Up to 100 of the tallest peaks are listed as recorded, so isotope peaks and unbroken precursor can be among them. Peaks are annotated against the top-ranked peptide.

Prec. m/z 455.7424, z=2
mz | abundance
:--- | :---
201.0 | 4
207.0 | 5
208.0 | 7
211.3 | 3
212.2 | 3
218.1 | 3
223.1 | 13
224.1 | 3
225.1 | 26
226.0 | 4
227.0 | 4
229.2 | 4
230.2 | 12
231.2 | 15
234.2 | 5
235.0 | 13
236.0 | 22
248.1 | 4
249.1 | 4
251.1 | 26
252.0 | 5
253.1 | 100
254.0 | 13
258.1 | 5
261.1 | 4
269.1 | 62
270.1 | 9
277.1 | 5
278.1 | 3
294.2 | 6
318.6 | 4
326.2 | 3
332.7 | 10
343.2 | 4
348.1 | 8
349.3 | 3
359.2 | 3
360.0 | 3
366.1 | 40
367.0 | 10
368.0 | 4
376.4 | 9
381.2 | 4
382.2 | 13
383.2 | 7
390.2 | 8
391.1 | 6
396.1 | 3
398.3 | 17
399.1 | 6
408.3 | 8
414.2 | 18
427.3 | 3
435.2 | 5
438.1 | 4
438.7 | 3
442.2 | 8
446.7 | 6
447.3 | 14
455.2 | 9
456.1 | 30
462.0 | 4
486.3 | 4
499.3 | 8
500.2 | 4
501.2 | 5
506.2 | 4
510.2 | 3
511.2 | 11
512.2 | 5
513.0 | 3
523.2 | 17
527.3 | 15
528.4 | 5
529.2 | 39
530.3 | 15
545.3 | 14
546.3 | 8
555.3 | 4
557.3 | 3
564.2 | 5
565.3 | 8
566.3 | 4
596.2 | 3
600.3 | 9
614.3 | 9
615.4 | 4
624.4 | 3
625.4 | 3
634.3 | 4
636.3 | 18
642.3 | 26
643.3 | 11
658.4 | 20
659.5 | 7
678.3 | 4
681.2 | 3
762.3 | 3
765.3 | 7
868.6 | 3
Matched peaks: b2 (253.1); y2 (269.1); b3 (366.1); b4 (529.2); y2-H2O (251.1); b5 (642.3); a2 (225.1); y5 (658.4); y6 2+ (398.3); y4-H2O (527.3); b4 13C (530.3); y4 (545.3); b2-H2O (235.0); y3 (382.2); b5 13C (643.3); b4-H2O (511.2); b3 13C (367.0); a5 (614.3); b3-H2O (348.1); y5 13C (659.5); b4-H2O 13C (512.2); y4-H2O 13C (528.4); b5-H2O (624.4)
Sequence: DHIYLHL
Confidence: 0.99
Lower-ranked matches: none
Modified residues: none
Elemental formula: C43H63N11O11
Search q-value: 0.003
Protein match: Succinate dehydrogenase [ubiquinone] flavoprotein subunit 1, mitochondrial (SDH1-1, O82663)
Protein's organism: Arabidopsis thaliana
Precursor neutral mass: 909.470 Da
Specificity: one end was not made by the enzyme
Order taken from the database: H6-L7

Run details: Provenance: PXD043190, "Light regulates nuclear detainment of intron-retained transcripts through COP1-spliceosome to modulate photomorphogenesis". Source organism: Arabidopsis thaliana. Sample conditions: genotype: DCS5 overexpression (YFP tag); treatment: immunoprecipitation bait DCS5 (YFP tag). Cleavage enzyme: trypsin. The peptide ions were fragmented by HCD; the mass spectrometer was Orbitrap Fusion. Expect fragment mass errors of up to 0.5 m/z.